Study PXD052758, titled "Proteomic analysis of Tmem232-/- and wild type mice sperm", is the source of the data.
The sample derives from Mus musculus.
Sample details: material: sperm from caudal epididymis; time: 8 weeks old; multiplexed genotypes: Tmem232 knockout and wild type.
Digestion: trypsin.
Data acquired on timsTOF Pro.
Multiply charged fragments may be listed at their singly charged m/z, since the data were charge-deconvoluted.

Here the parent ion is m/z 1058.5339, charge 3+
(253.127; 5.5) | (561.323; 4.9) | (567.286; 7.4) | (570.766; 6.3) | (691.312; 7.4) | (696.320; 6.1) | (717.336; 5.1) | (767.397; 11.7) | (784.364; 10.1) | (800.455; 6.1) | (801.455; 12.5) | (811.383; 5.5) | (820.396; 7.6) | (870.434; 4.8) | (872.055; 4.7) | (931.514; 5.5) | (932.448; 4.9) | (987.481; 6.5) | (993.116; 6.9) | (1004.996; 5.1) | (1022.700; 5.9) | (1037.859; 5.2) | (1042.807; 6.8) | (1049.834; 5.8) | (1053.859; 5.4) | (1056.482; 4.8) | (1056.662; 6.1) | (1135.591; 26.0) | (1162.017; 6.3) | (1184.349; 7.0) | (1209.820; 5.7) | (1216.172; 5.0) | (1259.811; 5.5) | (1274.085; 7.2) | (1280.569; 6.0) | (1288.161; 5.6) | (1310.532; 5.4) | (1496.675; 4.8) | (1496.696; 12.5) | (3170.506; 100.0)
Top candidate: HQSTITVNEEGTQAAAVTTVGFMPLSTQVR
Chance of being right: 0.60
Other possibilities: none found
What each peak is: 800.46 y7 | 931.51 y8 | 1135.59 y10 | 567.29 b5 | 767.40 b7 | 1496.70 b14 | 784.36 b15++ | 1280.57 b12-NH3 | 811.38 b16-NH3++